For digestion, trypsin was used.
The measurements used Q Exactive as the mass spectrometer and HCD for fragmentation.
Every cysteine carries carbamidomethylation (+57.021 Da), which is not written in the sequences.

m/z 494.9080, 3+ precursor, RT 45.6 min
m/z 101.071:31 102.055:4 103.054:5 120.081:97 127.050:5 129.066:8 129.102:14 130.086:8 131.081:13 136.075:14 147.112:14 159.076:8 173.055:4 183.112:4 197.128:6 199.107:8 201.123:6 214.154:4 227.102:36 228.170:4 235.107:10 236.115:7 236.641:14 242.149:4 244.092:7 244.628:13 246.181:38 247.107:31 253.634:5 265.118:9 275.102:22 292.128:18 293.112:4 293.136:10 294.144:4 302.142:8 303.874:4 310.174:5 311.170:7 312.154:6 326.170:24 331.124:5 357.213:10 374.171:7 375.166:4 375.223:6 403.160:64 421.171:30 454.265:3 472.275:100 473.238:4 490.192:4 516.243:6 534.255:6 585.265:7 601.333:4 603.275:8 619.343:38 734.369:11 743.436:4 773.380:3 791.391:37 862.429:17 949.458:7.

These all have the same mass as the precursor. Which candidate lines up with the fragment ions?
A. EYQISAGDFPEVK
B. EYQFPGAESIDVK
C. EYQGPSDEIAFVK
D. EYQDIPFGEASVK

Answer: A
Matches among the b and y ions: 14 for A, 4 for B, 5 for C and 4 for D.

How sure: secure
Peak identities:
y1: 147.112
y2: 246.181
y3: 375.223
y4: 472.275
y4++: 236.641
y5: 619.343
y5++: 310.174
y6: 734.369
y7: 791.391
y8: 862.429
y9: 949.458
b2: 293.112
b3: 421.171
b4: 534.255
y1-H2O: 129.102
y1-NH3: 130.086
y2-H2O: 228.170
y3-H2O: 357.213
y4-H2O: 454.265
y5-H2O: 601.333
y7-H2O: 773.380
b2-H2O: 275.102
b3-H2O: 403.160
b4-H2O: 516.243
b5-H2O: 603.275
a1: 102.055
a2: 265.118
internal AG: 129.066
internal SA-CO: 131.081
internal SA: 159.076
internal GD: 173.055
internal IS-H2O: 183.112
internal PE-CO: 199.107
internal IS: 201.123
internal QI-CO: 214.154
internal PE: 227.102
internal QI: 242.149
internal AGD: 244.092
internal YQ: 292.128
internal PEV: 326.170
internal SAGD: 331.124
internal FPE: 374.171
internal FPEV: 473.238
immonium Q: 101.071
immonium F: 120.081
immonium Y: 136.075